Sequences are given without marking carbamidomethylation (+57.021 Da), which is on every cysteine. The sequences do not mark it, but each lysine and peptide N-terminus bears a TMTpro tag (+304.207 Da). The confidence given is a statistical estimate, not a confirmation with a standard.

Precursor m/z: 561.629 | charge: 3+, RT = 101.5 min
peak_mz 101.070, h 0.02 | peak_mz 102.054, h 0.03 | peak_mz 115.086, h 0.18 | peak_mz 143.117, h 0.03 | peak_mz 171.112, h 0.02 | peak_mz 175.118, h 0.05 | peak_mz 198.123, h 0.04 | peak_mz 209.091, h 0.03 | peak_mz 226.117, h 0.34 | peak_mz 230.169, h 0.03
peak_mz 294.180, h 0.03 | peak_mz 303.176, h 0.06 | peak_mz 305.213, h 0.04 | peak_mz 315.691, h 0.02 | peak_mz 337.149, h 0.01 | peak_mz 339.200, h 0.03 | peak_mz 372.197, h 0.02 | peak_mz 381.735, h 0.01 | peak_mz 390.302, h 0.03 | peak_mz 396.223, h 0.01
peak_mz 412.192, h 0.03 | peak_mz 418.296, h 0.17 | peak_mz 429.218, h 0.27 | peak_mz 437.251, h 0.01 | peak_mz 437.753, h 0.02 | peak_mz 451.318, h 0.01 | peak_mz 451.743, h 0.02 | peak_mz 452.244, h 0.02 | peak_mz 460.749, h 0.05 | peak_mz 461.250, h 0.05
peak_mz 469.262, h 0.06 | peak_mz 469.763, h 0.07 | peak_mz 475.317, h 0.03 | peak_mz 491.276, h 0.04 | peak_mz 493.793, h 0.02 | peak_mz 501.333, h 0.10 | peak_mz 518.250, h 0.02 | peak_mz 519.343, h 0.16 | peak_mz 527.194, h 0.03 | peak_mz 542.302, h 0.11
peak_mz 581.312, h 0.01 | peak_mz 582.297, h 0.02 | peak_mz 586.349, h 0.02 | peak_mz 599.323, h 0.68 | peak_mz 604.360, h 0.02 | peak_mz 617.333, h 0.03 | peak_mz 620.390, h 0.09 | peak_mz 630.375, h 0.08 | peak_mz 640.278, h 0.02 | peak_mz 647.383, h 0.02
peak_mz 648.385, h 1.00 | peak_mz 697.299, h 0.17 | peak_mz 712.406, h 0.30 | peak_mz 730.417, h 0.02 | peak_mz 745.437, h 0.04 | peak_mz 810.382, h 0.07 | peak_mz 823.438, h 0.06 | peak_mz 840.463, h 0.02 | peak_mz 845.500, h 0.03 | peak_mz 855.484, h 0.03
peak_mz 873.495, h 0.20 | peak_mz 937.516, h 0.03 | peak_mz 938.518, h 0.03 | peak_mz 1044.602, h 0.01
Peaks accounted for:
175.12	y1
303.18	y2
527.19	y4
640.28	y5
697.30	y6
810.38	y7
518.25	y9 2+
418.30	b1
519.34	b2
648.39	b3
745.44	b4
873.50	b5
372.20	y3-H3PO4
429.22	y4-H3PO4
542.30	y5-H3PO4
599.32	y6-H3PO4
712.41	y7-H3PO4
840.46	y8-H3PO4
937.52	y9-H3PO4
469.26	y9-H3PO4 2+
501.33	b2-H2O
630.38	b3-H2O
855.48	b5-H2O
390.30	a1
620.39	a3
845.50	a5
143.12	internal-LG-CO
171.11	internal-LG
198.12	internal-PQ-CO
226.12	internal-PQ
339.20	internal-PQL
396.22	internal-PQLG
101.07	imm. Q
102.05	imm. E
305.21	cleaved tag
469.76	y9-H3PO4 2+ 13C
938.52	y9-H3PO4 13C
Sequence: LTEPQLGLGS(+79.97)QR - confident
Modified residues: phosphorylation on S10 | Molecular formula: C63[13C]7H121N18[15N]2O25P | Calculated monoisotopic mass: 1681.8725 Da | Observed mass: 1681.865 Da | Residues whose order the peaks leave open: G9-S10

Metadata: The sample: fraction: 1. Digestion was done with trypsin. The spectra were recorded with HCD fragmentation.